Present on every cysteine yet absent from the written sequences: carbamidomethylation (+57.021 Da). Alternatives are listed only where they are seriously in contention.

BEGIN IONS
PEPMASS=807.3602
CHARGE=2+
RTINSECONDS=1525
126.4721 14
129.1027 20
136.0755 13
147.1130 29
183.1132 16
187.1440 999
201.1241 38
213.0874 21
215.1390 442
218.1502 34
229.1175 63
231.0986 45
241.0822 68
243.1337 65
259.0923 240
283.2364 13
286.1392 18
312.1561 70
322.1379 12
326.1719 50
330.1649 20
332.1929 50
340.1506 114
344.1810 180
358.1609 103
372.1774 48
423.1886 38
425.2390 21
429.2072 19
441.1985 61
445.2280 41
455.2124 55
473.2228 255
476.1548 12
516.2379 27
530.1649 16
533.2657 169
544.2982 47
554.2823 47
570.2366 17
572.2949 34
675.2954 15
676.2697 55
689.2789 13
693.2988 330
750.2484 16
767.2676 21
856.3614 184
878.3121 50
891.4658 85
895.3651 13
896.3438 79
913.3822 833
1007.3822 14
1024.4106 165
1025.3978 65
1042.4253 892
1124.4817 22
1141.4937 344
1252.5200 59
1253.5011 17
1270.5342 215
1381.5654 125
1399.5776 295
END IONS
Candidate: TIEEVEGYCSNNAK, almost certain
Modified residues: only the fixed ones
Elemental formula: C66H104N18O27S
Matched intensity: 92%
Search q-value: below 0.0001
Protein match: Tryptophan--tRNA ligase, cytoplasmic (SMACR_06611, A0A8S8ZID7)
Taxon: Sordaria macrospora
Fragment ions: 147.1130: y1, 218.1502: y2, 332.1929: y3, 533.2657: y5, 693.2988: y6, 856.3614: y7, 913.3822: y8, 1042.4253: y9, 1141.4937: y10, 1270.5342: y11, 1399.5776: y12, 215.1390: b2, 344.1810: b3, 473.2228: b4, 572.2949: b5, 129.1027: y1-H2O, 201.1241: y2-NH3, 429.2072: y4-NH3, 516.2379: y5-NH3, 676.2697: y6-NH3, 895.3651: y8-H2O, 1024.4106: y9-H2O, 1025.3978: y9-NH3, 1252.5200: y11-H2O, 1253.5011: y11-NH3, 1381.5654: y12-H2O, 326.1719: b3-H2O, 455.2124: b4-H2O, 554.2823: b5-H2O, 187.1440: a2, 445.2280: a4, 544.2982: a5, 229.1175: EV internal, 231.0986: EE-CO internal, 241.0822: EE-H2O internal, 243.1337: IE internal, 259.0923: EE internal, 286.1392: VEG internal, 340.1506: EEV-H2O internal, 358.1609: EEV internal, 372.1774: IEE internal, 476.1548: CSNN internal, 136.0755: immonium Y

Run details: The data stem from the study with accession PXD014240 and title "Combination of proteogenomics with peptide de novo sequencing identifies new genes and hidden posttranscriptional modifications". The sample originates from Sordaria macrospora. Sample details: strain: R19027 (wild type); genotype: wild type; genome: PRJNA391581; material: mycelium; time: 7 days; medium: BMM liquid medium; method: trypsin digestion, pH 8. The proteins underwent trypsin digestion.